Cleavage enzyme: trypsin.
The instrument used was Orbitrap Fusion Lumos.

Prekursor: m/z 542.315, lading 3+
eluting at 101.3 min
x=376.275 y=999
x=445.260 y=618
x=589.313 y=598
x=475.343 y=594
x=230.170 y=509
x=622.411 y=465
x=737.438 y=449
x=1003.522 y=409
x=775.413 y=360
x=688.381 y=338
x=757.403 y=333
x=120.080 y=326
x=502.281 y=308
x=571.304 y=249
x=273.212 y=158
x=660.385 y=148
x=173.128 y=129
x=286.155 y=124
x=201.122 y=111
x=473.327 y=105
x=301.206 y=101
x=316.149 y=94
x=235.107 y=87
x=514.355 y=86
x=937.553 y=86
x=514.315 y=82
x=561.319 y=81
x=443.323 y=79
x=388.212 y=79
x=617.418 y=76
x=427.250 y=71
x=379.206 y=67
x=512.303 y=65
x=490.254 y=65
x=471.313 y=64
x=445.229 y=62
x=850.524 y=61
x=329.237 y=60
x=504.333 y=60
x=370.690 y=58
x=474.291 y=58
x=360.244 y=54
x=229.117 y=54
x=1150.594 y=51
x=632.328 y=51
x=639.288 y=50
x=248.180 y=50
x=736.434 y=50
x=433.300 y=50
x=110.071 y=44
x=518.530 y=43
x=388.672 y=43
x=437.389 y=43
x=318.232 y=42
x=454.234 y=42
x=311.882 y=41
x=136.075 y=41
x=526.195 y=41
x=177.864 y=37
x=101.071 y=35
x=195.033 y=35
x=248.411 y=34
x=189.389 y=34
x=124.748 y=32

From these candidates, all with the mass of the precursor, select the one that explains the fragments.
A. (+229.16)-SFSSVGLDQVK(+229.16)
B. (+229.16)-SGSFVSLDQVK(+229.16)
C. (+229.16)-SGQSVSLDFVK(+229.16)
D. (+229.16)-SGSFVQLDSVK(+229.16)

C, i.e. (+229.16)-SGQSVSLDFVK(+229.16).

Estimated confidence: 0.90
Close rivals: (+229.16)-SQGSVSLDFVK(+229.16)	0.05
Peaks accounted for (best match):
y1: 376.275
b4: 589.313
y2: 475.343
tag ion: 230.170
y3: 622.411
y4: 737.438
b8: 1003.522
b6: 775.413
b5: 688.381
b6-18: 757.403
F immonium: 120.080
b3: 502.281
b4-18: 571.304
a5: 660.385
internal SL-28: 173.128
internal SL: 201.122
internal SLD: 316.149
y6: 937.553
a4: 561.319
y5: 850.524
a3: 474.291
internal LD: 229.117
b9: 1150.594
Q immonium: 101.071